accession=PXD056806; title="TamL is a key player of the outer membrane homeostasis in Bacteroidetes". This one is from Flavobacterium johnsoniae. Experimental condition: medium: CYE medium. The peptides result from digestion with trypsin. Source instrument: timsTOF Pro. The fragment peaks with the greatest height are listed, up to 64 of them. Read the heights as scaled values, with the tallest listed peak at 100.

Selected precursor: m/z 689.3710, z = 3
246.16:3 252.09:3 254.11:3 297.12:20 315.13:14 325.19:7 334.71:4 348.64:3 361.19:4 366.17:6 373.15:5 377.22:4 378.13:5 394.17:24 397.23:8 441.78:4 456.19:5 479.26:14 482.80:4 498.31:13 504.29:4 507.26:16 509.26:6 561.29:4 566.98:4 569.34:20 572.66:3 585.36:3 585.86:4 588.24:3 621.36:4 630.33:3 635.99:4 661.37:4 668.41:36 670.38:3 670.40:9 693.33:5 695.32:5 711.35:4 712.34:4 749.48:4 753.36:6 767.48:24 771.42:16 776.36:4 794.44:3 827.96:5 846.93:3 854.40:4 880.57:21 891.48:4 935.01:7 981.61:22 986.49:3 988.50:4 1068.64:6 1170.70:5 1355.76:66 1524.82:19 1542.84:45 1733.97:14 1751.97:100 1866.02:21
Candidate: EANPLWGETSTLVVAHTLK - 99%
Modifications: none; Monoisotopic mass: 2065.0844 Da; Mass error: +3.3 ppm; Backbone bonds with an ion: 12 of 18; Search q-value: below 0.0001; From protein: Peptidase M1 membrane alanine aminopeptidase domain-containing protein (SAMN05444388_101130, A0A1M5FVS1); Position in protein: 354-372; Precursor neutral mass: 2065.091 Da
Annotated peaks:
* 1751.97 = y16
* 1355.76 = y13
* 668.41 = y6
* 394.17 = b4-H2O
* 767.48 = y7
* 981.61 = y9
* 1866.02 = y17
* 880.57 = y8
* 297.12 = b3-H2O
* 569.34 = y5
* 1524.82 = y14-NH3
* 771.42 = y14++
* 507.26 = b5-H2O
* 315.13 = b3
* 1733.97 = y16-H2O
* 498.31 = y4
* 325.19 = int NPL
* 1068.64 = y10
* 693.33 = b6-H2O
* 827.96 = y15++
* 334.71 = y6++
* 711.35 = b6
* 482.80 = y9-NH3++
* 749.48 = y7-H2O